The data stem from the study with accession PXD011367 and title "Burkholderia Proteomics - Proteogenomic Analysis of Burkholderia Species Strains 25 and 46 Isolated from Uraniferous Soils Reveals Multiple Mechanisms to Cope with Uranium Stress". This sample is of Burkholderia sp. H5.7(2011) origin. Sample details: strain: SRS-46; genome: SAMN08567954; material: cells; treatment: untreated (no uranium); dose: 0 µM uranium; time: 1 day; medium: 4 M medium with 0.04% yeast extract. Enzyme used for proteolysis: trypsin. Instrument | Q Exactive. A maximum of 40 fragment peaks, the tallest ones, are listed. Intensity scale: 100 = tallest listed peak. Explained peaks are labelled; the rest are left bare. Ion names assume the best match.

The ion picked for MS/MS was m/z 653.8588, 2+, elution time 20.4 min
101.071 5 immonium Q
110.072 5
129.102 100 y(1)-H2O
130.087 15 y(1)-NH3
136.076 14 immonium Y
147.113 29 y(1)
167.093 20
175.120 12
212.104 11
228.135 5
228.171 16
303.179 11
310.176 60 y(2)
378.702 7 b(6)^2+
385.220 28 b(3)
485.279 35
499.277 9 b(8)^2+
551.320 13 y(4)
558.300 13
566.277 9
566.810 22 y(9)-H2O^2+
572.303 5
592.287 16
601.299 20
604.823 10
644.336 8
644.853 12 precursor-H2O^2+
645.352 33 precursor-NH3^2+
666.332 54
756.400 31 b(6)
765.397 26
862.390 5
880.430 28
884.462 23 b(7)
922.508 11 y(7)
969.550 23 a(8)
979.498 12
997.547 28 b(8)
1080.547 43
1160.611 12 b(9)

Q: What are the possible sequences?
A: RIDKQDQIYK (firm)

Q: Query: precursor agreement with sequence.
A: Calc. m/z 653.8593, error -0.8 ppm.

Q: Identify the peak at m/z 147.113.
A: The peak at m/z 147.113 is the ion y(1), which here means the last residue (K), charge 1+.